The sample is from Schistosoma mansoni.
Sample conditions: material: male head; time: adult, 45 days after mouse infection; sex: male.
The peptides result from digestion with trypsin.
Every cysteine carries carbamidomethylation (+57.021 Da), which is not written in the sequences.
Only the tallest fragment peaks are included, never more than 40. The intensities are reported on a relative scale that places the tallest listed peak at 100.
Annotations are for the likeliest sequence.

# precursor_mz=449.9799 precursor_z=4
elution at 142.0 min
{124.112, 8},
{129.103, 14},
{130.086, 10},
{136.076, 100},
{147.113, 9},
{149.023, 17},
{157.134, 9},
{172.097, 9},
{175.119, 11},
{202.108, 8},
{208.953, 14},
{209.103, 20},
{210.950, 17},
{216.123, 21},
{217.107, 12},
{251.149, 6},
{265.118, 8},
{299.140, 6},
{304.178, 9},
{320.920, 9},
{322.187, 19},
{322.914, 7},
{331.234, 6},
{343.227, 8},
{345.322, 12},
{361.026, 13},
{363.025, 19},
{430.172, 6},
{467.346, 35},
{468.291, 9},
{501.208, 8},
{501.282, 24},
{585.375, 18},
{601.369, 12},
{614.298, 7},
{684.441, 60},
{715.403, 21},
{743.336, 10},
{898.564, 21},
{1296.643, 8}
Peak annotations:
147.113 → y1 +K
331.234 → y3 +AI
468.291 → y4 +H
129.103 → y1-H2O
130.086 → y1-NH3
299.140 → a2
322.187 → int. HAI
430.172 → int. YEH
501.208 → int. YEHA
136.076 → imm. Y
Proposed peptide: YYEHAIEYFIHAIK, 0.60
Neutral mass: 1795.890 Da